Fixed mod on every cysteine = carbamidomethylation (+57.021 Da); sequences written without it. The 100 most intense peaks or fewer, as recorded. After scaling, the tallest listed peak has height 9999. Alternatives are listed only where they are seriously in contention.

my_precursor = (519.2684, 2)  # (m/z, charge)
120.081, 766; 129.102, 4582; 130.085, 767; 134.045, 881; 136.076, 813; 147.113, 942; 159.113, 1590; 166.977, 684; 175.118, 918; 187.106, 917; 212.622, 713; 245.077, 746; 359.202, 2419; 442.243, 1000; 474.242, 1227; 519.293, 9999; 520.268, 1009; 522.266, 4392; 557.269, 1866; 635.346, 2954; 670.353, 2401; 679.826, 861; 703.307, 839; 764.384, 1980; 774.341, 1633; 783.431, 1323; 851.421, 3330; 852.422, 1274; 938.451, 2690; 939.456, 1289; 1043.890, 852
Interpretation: VSSELYPSR
Match confidence: 99%
Modified residues: none; Chemical formula: C45H72N12O16; Theoretical neutral mass: 1036.5189 Da; Precursor mass error: +3.2 ppm; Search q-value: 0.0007; Organism: Caenorhabditis elegans
What each peak is: 522.266 y4 | 851.421 y7 | 635.346 y5 | 938.451 y8 | 359.202 y3 | 764.384 y6 | 159.113 a2 | 939.456 y8 M+1 | 852.422 y7 M+1 | 175.118 y1 | 187.106 b2 | 136.076 Y immonium

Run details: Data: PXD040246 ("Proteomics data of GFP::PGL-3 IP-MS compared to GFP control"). Organism: Caenorhabditis elegans. Sample conditions: material: embryos; treatment: heat stress (26 °C); extract: GFP-Trap immunoprecipitation. The sample was digested using trypsin. Instrument: Orbitrap Exploris 480, HCD.